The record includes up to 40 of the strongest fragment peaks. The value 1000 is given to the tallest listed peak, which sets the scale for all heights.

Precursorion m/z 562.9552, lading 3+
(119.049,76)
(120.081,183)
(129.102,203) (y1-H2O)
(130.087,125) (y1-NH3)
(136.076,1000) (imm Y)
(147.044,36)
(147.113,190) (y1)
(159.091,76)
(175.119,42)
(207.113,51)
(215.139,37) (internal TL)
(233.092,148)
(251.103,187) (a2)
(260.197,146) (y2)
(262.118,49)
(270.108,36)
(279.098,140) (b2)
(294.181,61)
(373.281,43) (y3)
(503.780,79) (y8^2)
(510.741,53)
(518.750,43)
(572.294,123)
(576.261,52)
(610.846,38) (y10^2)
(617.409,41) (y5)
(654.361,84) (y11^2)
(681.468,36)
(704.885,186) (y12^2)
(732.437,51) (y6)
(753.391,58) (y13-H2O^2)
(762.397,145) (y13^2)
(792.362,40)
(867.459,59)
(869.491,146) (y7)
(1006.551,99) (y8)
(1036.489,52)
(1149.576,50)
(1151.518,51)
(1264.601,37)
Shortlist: {"YN[Deamidated]TSTLHHDIMLLK": 0.99}
Formula: C75H119N19O23S | Monoisotopic mass: 1685.8447 Da | Error: -0.5 ppm | Matched intensity: 69% | Bond coverage: 11 of 13 | From protein: Chymase (CMA1, P23946) | Location: 102-115 | Neutral mass: 1685.844 Da | Stretches of unproven order: T5-L6, I10-M11

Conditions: This one is from Homo sapiens. The sample: material: lung tissue; clinical group: adjacent non-malignant lung tissue; method: nanoLC-MS/MS, Q Exactive Plus, data-dependent, label-free. The proteins were cleaved with trypsin. For these spectra the fragmentation method was HCD.